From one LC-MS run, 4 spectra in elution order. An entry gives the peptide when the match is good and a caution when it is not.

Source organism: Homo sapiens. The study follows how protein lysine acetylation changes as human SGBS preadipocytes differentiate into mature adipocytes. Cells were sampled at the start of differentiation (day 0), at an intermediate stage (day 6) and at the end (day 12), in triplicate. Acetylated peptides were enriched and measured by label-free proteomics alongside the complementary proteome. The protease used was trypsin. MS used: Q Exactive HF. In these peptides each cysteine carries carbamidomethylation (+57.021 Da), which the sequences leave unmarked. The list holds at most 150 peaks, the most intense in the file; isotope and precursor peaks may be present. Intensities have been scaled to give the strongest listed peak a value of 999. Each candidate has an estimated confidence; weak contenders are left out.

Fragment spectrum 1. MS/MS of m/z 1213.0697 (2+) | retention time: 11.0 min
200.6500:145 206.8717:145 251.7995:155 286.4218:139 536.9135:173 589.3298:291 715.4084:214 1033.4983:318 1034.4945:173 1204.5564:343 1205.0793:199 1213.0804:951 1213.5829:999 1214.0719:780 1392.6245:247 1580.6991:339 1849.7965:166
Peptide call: KKEESTAASETTEGSQGDSK(ac)NAK [50%]; KKEESTAASETTEGSQGDSKNAK(ac) [10%]
The fragments leave the site open.
Peaks accounted for, taking the likeliest candidate: 589.3298 -> y5 | 1033.4983 -> y10 | 1580.6991 -> y15 | 1392.6245 -> b13 | 1204.5564 -> precursor-NH3++ | 1034.4945 -> y10 isotope

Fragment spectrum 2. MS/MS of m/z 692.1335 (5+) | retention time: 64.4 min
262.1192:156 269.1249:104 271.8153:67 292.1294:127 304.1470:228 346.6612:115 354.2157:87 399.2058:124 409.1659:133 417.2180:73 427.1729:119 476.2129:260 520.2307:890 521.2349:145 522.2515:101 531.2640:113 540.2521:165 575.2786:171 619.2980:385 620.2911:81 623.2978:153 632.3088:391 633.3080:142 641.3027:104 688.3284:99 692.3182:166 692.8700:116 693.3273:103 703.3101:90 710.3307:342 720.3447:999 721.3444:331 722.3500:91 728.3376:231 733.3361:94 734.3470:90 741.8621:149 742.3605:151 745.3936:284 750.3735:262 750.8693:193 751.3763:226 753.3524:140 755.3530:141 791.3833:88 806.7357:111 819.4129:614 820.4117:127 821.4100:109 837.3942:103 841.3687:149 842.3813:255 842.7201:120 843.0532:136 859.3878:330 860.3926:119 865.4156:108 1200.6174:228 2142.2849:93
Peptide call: HGMTLTSMYQNSNIQIHHYPNGIVTVNCAR [90%]
Chemical formula: C147H230N46O45S3 | Cleavages seen: 11 of 29 | Taxon: Homo sapiens
Peaks accounted for: 520.2307 -> y4 | 619.2980 -> y5 | 720.3447 -> y6 | 819.4129 -> y7 | 1200.6174 -> y11 | 427.1729 -> b4 | 540.2521 -> b5 | 641.3027 -> b6 | 728.3376 -> b7 | 859.3878 -> b8 | 842.3813 -> b22+++ | 703.3101 -> y6-NH3 | 741.8621 -> y13-H2O++ | 742.3605 -> y13-NH3++ | 409.1659 -> b4-H2O | 522.2515 -> b5-H2O | 623.2978 -> b6-H2O | 710.3307 -> b7-H2O | 841.3687 -> b8-H2O | 269.1249 -> int. PNG | 292.1294 -> int. YQ | 521.2349 -> y4 isotope | 721.3444 -> y6 isotope | 722.3500 -> y6 2nd isotope | 820.4117 -> y7 isotope | 821.4100 -> y7 2nd isotope | 842.7201 -> b22+++ isotope | 843.0532 -> b22+++ 2nd isotope | 860.3926 -> b8 isotope

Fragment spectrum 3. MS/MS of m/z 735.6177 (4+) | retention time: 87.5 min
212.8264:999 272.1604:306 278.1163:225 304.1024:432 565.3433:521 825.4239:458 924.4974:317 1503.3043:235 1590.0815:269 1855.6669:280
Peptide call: TGLYNYYDDEK(ac)EKLQIVEMPLAHK [30%]; TGLYNYYDDEKEK(ac)LQIVEMPLAHK [30%]
The fragments leave the site open.
Peaks accounted for, taking the likeliest candidate: 565.3433 -> y5 | 825.4239 -> y7 | 924.4974 -> y8 | 272.1604 -> b3

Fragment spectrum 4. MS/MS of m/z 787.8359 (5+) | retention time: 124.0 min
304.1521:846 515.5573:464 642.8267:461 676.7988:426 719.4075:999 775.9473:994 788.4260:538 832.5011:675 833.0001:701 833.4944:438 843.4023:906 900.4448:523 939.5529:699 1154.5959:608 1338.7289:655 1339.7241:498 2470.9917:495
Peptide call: QTSESTNQRVLWWSILQTLILVAIGVWQMRHLK [60%]
Peaks accounted for: 1338.7289 -> y11 | 719.4075 -> y12++ | 775.9473 -> y13++ | 832.5011 -> y14++ | 939.5529 -> y16++ | 843.4023 -> b14-H2O++ | 900.4448 -> b15-NH3++ | 833.0001 -> y14++ isotope | 833.4944 -> y14++ 2nd isotope | 1339.7241 -> y11 isotope